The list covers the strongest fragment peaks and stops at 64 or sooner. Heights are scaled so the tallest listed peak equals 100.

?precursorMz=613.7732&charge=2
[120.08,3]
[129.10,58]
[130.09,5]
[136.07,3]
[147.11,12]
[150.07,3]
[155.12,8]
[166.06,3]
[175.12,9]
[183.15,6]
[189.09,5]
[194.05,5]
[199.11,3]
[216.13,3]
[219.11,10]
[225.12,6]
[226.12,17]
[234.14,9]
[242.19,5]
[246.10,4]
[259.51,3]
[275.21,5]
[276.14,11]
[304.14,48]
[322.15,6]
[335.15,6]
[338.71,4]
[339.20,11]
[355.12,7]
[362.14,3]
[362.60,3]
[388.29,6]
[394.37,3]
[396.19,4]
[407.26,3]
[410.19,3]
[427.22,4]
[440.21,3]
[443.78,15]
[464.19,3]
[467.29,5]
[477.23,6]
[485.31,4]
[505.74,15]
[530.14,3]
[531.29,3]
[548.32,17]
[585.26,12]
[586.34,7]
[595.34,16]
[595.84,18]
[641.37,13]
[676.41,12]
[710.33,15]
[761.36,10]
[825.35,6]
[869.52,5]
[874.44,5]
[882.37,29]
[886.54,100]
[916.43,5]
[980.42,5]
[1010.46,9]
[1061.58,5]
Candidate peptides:
#1 SEKGDFVEC[Carbamidomethyl]R (very high, 99%)
Chemical formula: C50H79N15O19S; Calculated monoisotopic mass: 1225.5397 Da; Share of listed intensity explained: 15%; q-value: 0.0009; Protein: Small ribosomal subunit biogenesis GTPase RsgA (rsgA, A5FML2); Protein positions: 17-26; Protein's organism: Flavobacterium johnsoniae
Peak identities: 120.08 [imm F] | 175.12 [y1] | 189.09 [a2] | 335.15 [y2] | 464.19 [y3] | 505.74 [y8++] | 710.33 [y5] | 825.35 [y6] | 882.37 [y7] | 1010.46 [y8]

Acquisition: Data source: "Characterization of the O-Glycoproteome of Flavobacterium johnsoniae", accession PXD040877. The sample was sourced from Flavobacterium johnsoniae UW101. Sample conditions: strain: UW101; material: soluble fraction; extract: SDS-PAGE gel bands, trypsin digest. Protein cleavage by trypsin. Recorded on Orbitrap Fusion Lumos.